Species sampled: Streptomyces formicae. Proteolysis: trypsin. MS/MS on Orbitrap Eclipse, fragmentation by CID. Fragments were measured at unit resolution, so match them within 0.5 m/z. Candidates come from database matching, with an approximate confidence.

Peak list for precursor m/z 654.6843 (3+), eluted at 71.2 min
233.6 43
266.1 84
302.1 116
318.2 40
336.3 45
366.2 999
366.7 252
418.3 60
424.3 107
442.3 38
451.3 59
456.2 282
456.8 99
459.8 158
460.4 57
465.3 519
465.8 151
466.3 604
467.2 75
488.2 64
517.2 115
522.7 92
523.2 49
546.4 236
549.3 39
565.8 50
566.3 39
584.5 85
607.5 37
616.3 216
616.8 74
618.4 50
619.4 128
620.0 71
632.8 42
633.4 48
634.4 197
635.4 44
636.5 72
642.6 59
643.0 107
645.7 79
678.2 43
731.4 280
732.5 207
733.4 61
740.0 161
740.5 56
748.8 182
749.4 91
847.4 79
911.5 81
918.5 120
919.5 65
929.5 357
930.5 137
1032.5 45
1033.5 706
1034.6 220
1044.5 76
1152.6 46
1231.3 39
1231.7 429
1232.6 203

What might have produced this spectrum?
[TMTpro]-IGAWDADPTPPAPPPR, 0.99

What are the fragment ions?
466.3  y4
634.4  y6
731.4  y7
366.2  y7^2+
929.5  y9
465.3  y9^2+
1044.5  y10
522.7  y10^2+
418.3  b1
546.4  b3
847.4  b5
424.3  b5^2+
918.5  b6
459.8  b6^2+
1033.5  b7
517.2  b7^2+
565.8  b8^2+
1231.7  b9
748.8  b12^2+
911.5  y9-H2O
456.2  y9-H2O^2+
549.3  y11-H2O^2+
740.0  b12-H2O^2+
467.2  y4 13C
635.4  y6 13C
919.5  b6 13C
930.5  y9 13C
1034.6  b7 13C
1232.6  b9 13C

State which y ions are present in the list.
y4, y6, y7, y9 and y10.